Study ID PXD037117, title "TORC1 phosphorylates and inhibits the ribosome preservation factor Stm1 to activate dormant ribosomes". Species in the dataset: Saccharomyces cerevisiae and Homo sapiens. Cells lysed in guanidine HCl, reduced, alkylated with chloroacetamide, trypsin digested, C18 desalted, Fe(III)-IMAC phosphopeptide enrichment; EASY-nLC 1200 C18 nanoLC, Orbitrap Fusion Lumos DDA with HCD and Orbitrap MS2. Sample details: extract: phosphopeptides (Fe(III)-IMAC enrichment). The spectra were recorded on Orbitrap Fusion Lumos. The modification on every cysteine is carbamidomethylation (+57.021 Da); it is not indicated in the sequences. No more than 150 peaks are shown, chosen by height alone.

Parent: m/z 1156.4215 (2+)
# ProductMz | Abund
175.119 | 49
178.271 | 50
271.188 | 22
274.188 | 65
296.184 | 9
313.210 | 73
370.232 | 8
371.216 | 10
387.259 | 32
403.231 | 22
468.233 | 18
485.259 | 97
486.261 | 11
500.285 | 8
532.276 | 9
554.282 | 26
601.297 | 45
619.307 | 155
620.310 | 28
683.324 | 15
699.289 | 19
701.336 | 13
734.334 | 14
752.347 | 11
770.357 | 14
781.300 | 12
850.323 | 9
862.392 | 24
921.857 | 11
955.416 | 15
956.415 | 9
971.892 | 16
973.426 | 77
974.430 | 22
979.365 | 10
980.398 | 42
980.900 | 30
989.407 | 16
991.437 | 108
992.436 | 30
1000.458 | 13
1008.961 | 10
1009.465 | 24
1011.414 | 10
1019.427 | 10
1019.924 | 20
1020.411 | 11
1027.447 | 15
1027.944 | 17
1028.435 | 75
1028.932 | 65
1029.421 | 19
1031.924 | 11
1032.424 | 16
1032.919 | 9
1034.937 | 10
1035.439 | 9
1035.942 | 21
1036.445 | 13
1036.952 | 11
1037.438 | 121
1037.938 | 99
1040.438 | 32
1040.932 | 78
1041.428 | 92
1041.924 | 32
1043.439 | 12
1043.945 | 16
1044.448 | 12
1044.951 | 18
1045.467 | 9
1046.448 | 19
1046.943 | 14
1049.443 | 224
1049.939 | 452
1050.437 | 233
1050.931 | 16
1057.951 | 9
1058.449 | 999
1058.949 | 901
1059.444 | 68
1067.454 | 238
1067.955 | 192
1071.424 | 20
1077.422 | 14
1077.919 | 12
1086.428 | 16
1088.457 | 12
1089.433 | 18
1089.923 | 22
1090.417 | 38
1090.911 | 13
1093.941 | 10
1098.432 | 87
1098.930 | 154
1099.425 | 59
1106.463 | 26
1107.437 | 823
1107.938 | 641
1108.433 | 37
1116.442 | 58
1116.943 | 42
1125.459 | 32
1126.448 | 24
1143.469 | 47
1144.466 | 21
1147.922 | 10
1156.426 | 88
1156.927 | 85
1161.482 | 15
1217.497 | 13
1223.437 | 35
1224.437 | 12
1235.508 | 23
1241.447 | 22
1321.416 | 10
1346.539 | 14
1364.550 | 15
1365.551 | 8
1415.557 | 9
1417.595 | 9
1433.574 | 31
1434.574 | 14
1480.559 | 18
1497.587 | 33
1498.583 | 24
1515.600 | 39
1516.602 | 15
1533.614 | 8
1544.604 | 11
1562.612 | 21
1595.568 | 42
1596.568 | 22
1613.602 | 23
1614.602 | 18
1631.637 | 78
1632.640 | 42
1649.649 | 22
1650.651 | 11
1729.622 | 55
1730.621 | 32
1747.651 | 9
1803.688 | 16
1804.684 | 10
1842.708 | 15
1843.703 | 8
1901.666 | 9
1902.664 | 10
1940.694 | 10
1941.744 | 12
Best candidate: RRGDS[Phospho]ES[Phospho]EEDEQDSEEVR (prob. 99%)
Chemical formula: C81H132N28O47P2
Calculated mass: 2310.8275 Da
Neutral mass: 2310.828 Da
Order not shown by the fragments: S5-E6
Fragment matches: 175.119 = y1; 274.188 = y2; 403.231 = y3; 532.276 = y4; 619.307 = y5; 734.334 = y6; 862.392 = y7; 991.437 = y8; 1106.463 = y9; 1235.508 = y10; 1364.550 = y11; 313.210 = b2; 370.232 = b3; 485.259 = b4; 781.300 = b6; 1321.416 = b10; 601.297 = y5-H2O; 973.426 = y8-H2O; 1088.457 = y9-H2O; 1089.433 = y9-NH3; 1217.497 = y10-H2O; 1346.539 = y11-H2O; 1433.574 = y12-H3PO4; 1562.612 = y13-H3PO4; 1729.622 = y14-H3PO4; 1901.666 = y16-H3PO4; 296.184 = b2-NH3; 468.233 = b4-NH3; 554.282 = b5-H3PO4; 683.324 = b6-H3PO4; 850.323 = b7-H3PO4; 979.365 = b8-H3PO4; 1223.437 = b10-H3PO4; 1595.568 = b13-H3PO4; 1940.694 = b16-H3PO4; 1107.437 = parent-H3PO4(2+); 1156.426 = parent(2+); 486.261 = b4+i; 620.310 = y5+i; 974.430 = y8-H2O+i; 992.436 = y8+i; 1107.938 = parent-H3PO4(2+)+i; 1108.433 = parent-H3PO4(2+)+2i; 1156.927 = parent(2+)+i; 1224.437 = b10-H3PO4+i; 1365.551 = y11+i; 1434.574 = y12-H3PO4+i; 1596.568 = b13-H3PO4+i; 1730.621 = y14-H3PO4+i; 1902.664 = y16-H3PO4+i